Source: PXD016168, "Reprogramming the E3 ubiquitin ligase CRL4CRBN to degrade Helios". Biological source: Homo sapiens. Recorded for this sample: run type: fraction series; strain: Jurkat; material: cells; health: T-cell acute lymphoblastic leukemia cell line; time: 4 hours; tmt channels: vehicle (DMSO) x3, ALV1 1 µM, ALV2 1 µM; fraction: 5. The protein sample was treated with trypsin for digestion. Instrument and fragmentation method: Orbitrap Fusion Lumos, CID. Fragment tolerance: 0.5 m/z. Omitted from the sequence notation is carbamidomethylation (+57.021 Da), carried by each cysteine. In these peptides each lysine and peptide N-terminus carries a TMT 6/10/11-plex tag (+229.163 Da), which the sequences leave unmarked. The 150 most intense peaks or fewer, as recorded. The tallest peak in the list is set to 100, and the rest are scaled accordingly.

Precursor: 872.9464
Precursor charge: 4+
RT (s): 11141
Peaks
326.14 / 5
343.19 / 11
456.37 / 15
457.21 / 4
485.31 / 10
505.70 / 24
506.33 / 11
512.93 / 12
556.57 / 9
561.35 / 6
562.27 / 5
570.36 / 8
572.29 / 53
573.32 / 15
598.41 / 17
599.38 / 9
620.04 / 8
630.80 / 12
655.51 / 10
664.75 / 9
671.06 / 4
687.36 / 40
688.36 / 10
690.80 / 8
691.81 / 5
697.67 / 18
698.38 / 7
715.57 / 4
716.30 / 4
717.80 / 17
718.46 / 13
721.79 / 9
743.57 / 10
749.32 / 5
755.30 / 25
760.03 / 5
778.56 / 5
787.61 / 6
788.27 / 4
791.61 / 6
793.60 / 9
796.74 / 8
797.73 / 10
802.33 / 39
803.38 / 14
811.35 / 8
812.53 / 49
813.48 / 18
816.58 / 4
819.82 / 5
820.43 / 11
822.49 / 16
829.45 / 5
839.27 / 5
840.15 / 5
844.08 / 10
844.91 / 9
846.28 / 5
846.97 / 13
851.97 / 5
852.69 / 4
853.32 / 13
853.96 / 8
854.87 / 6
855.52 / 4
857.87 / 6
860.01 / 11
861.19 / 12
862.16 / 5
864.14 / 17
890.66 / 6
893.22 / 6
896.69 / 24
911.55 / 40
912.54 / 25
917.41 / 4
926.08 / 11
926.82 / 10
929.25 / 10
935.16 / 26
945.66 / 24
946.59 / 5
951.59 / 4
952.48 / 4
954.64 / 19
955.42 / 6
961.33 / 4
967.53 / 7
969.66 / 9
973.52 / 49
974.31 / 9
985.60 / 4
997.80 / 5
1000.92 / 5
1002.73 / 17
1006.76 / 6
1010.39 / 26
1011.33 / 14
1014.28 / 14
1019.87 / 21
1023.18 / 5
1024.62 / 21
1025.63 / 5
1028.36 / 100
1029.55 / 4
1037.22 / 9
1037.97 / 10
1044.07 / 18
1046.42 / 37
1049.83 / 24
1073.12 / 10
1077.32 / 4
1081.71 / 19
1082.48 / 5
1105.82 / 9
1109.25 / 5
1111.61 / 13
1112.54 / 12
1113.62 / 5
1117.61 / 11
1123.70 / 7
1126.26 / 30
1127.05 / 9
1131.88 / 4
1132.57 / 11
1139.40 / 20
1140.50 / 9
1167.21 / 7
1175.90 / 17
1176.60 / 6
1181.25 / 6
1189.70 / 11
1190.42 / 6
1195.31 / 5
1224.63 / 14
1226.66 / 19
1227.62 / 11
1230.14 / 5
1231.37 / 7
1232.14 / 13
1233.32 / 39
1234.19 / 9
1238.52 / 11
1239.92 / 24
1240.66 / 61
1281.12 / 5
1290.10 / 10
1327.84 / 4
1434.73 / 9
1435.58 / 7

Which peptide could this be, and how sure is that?
VGVIVDVLSDTASNHNGFPVVEHADDTQPAR (very high)

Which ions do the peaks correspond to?
| m/z | ion |
|---|---|
| 326.14 | y3-NH3 |
| 343.19 | y3 |
| 485.31 | b3 |
| 505.70 | y9++ |
| 570.36 | a4 or y10++ |
| 572.29 | y5 |
| 573.32 | y5 isotope |
| 598.41 | b4 |
| 599.38 | b4 isotope |
| 687.36 | y6 |
| 688.36 | y6 isotope |
| 717.80 | y13++ |
| 802.33 | y7 |
| 803.38 | y7 isotope |
| 812.53 | b6 |
| 813.48 | b6 isotope |
| 819.82 | y15++ |
| 911.55 | b7 |
| 912.54 | b7 isotope |
| 926.08 | b16++ |
| 945.66 | y17++ or b17-H2O++ |
| 954.64 | b17++ |
| 973.52 | b26+++ |
| 1002.73 | y18++ |
| 1010.39 | y9 |
| 1011.33 | y9 isotope |
| 1024.62 | b8 |
| 1025.63 | b8 isotope |
| 1028.36 | b18++ |
| 1046.42 | y19++ |
| 1081.71 | y20++ |
| 1111.61 | b9 |
| 1126.26 | b20++ |
| 1139.40 | y10 |
| 1140.50 | y10 isotope |
| 1175.90 | b21++ |
| 1189.70 | y22++ |
| 1226.66 | b10 |
| 1227.62 | b10 isotope |
| 1233.32 | y23++ |
| 1238.52 | y11 |
| 1290.10 | y24++ |
| 1327.84 | b11 |
| 1434.73 | y13 |
| 1435.58 | y13 isotope |

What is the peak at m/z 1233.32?
The identity of the m/z 1233.32 peak is y23++: the last 23 residues (SDTASNHNGFPVVEHADDTQPAR), charge 2+.

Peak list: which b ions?
b3, b4, b6, b7, b8, b9, b10, b11, b16, b17, b18, b20, b21 and b26.

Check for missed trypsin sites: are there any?
Missed cleavages: none.

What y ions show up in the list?
y3, y5, y6, y7, y9, y10, y11, y13, y15, y18, y19, y20, y22, y23 and y24.